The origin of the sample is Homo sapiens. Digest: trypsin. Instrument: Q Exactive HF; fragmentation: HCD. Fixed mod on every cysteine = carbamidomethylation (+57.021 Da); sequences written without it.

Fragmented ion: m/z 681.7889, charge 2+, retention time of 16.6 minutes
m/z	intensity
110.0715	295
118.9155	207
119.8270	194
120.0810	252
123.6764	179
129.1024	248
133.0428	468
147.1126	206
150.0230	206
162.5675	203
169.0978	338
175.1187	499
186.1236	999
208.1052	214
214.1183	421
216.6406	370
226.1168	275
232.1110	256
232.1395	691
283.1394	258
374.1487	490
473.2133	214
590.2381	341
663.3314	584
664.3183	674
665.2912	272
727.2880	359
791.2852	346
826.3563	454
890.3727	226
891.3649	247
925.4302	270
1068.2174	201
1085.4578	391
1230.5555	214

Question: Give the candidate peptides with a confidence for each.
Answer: NVCVVHCM(ox)DGR
How sure: 0.99

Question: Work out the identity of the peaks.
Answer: 110.0715 is Imm-H, 133.0428 is Imm-C(cam), 175.1187 is y1, 186.1236 is a2, 214.1183 is b2, 232.1395 is y2, 374.1487 is b3, 473.2133 is b4, 590.2381 is y5-64, 727.2880 is y6-64, 791.2852 is y6, 826.3563 is y7-64, 890.3727 is y7, 925.4302 is y8-64, 1085.4578 is y9-64

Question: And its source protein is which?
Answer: Cyclin-G-associated kinase (GAK, O14976), residues 502 to 512.

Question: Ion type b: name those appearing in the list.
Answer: b2, b3 and b4.